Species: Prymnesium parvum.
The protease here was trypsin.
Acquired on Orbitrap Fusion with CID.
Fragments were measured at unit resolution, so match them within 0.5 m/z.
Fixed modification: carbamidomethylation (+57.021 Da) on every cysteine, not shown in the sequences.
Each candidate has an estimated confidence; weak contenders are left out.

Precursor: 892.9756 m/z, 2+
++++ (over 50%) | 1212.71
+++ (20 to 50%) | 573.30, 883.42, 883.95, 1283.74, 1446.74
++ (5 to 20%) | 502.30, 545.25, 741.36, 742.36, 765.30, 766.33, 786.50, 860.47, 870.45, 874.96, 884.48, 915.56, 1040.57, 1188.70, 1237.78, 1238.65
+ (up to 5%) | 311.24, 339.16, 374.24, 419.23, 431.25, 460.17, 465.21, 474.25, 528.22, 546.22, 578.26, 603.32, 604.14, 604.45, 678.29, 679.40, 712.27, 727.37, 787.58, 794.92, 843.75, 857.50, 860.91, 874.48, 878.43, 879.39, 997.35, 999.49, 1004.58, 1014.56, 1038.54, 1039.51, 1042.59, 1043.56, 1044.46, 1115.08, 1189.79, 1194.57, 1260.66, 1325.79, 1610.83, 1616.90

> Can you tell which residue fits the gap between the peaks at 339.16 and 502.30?
Between the peaks lies a gap of 163.14, matching tyrosine (Y), for which the residue mass is 163.06.

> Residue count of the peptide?
It contains 17 residues.

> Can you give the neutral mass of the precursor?
M = (m/z − 1.00728) × 2 = 1783.937 Da.

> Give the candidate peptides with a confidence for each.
{"APGIYAPTVEGQELAIR": 0.99}

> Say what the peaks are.
1212.71 (y(11)); 1446.74 (y(13)); 1283.74 (y(12)); 883.95 (parent-H2O^2); 573.30 (b(6)); 915.56 (y(8)); 870.45 (b(9)); 545.25 (a(6)); 502.30 (b(5)); 786.50 (y(7)); 474.25 (a(5)); 311.24 (a(4)); 1014.56 (y(9)); 1616.90 (y(15)); 1610.83 (b(16)); 999.49 (b(10)); 787.58 (y(7) M+1); 339.16 (b(4)); 1038.54 (b(11)-H2O); 857.50 (y(16)^2)

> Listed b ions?
b4, b5, b6, b9, b10 and b16.